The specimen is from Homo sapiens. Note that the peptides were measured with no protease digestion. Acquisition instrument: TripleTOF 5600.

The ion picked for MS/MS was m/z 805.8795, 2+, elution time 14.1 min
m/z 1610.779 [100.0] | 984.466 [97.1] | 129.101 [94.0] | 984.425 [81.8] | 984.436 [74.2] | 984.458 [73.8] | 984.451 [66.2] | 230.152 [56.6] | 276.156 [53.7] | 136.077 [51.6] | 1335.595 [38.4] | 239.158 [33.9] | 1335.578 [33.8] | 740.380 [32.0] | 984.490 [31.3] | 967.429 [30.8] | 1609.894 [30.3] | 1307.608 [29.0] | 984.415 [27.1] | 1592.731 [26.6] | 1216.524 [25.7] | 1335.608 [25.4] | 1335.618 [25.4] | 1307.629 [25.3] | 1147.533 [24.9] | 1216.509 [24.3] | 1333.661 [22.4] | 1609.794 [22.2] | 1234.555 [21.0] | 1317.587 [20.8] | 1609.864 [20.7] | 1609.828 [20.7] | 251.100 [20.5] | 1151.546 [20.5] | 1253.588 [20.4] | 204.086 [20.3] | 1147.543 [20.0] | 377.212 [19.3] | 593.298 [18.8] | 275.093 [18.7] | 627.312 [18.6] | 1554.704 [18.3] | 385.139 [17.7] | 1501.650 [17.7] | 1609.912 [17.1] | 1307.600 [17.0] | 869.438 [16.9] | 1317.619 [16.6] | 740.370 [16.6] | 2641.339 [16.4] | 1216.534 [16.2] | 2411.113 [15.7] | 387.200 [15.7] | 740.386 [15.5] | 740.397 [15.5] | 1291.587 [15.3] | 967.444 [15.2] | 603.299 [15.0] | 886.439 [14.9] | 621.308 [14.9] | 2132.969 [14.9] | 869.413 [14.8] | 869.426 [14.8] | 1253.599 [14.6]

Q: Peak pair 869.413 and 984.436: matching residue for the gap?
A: The gap is 115.023, which matches aspartate (D), residue mass 115.027.

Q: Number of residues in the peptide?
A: 13 residues.

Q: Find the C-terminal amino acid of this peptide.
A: Glutamate, E.

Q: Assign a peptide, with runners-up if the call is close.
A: RTEFSFTDYSTKE
Posterior probability: 99%
Next best: none close

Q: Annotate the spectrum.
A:
136.077 → imm. Y
230.152 → a2
276.156 → y2
377.212 → y3
387.200 → b3
603.299 → b5-H2O
621.308 → b5
627.312 → y5
869.413 → b7
967.429 → b8-NH3
984.436 → b8
1147.533 → b9
1216.524 → b10-H2O
1234.555 → b10
1307.600 → a11
1317.587 → b11-H2O
1335.578 → b11

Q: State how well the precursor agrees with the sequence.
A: The calculated m/z comes out at 805.8703, for an error of +11.4 ppm.

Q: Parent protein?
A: Cochlin (COCH, O43405), residues 416 to 428.

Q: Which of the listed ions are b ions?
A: b3, b5, b7, b8, b9, b10 and b11.

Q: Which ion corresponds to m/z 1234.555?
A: m/z 1234.555 is due to b10, that is, the first 10 residues (RTEFSFTDYS), charge 1+.